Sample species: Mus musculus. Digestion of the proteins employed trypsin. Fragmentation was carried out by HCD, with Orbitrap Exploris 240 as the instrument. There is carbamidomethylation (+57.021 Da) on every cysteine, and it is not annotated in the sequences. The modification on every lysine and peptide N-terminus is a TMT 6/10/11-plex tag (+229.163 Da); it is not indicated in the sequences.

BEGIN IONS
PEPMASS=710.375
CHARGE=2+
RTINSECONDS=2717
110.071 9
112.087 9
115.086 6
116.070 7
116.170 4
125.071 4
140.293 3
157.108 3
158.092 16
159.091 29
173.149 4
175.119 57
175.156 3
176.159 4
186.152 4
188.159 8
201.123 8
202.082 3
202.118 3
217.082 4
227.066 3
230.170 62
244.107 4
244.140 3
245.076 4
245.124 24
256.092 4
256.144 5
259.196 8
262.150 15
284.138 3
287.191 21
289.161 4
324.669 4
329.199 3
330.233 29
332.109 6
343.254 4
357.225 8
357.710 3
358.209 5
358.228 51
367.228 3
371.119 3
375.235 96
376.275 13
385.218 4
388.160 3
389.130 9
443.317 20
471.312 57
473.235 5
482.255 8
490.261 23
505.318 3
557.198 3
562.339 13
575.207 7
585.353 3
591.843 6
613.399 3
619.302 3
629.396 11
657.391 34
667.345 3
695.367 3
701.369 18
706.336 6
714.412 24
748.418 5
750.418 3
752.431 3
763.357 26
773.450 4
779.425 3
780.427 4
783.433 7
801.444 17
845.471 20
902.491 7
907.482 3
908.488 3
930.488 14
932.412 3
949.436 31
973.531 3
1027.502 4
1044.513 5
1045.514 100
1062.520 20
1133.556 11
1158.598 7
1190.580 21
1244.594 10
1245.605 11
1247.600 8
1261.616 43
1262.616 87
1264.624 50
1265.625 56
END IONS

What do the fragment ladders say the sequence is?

For the precursor at m/z 710.375 in charge state 2+, the neutral mass is 1418.735 Da.

From a start of water plus a proton (19.018), the y ions read from the C-terminal end:
y1 175.119: +156.101 = R
y2 262.150: +87.031 = S
y3 375.235: +113.085 = L/I
y4 490.261: +115.026 = D
y5 619.302: +129.041 = E
y6 706.336: +87.034 = S
y7 763.357: +57.021 = G
y8 949.436: +186.079 = W
y9 1062.520: +113.084 = L/I
y10 1133.556: +71.036 = A
Last y -> MH+ (whole peptide): 286.19 = G with the terminal +229.16

b series, read from the N-terminus, beginning at a proton (1.007):
b1 287.191: +286.184 = G with the terminal +229.16
b2 358.228: +71.037 = A
b3 471.312: +113.084 = L/I
b4 657.391: +186.079 = W
b5 714.412: +57.021 = G
b6 801.444: +87.032 = S
b7 930.488: +129.044 = E
b8 1045.514: +115.026 = D
b9 1158.598: +113.084 = L/I
Step from the last b ion to MH+ less water: 243.13 = a gap that could be R + S

The sequence assigned to this spectrum is GALWGSEDISR, and its computed mass is 1418.736 Da. The steps do not tell L from I, so the letters chosen there are not shown by the ladders.

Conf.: 0.99
Ions assigned: 112.087 is immonium R-NH3; 157.108 is y1-H2O; 158.092 is y1-NH3; 159.091 is immonium W; 175.119 is y1; 201.123 is int IS; 217.082 is int SE; 227.066 is int ED-H2O; 230.170 is intact tag; 244.107 is int WG; 244.140 is y2-H2O; 245.076 is int ED; 245.124 is y2-NH3; 259.196 is a1; 262.150 is y2; 287.191 is b1; 330.233 is a2; 332.109 is int SED; 357.225 is y3-H2O; 358.209 is y3-NH3; 358.228 is b2; 375.235 is y3; 389.130 is int GSED; 443.317 is a3; 471.312 is b3; 473.235 is y4-NH3; 490.261 is y4; 619.302 is y5; 629.396 is a4; 657.391 is b4; 701.369 is p-H2O++; 706.336 is y6; 714.412 is b5; 763.357 is y7; 773.450 is a6; 783.433 is b6-H2O; 801.444 is b6; 902.491 is a7; 930.488 is b7; 932.412 is y8-NH3; 949.436 is y8; 1027.502 is b8-H2O; 1044.513 is y9-H2O; 1045.514 is b8; 1062.520 is y9; 1133.556 is y10; 1158.598 is b9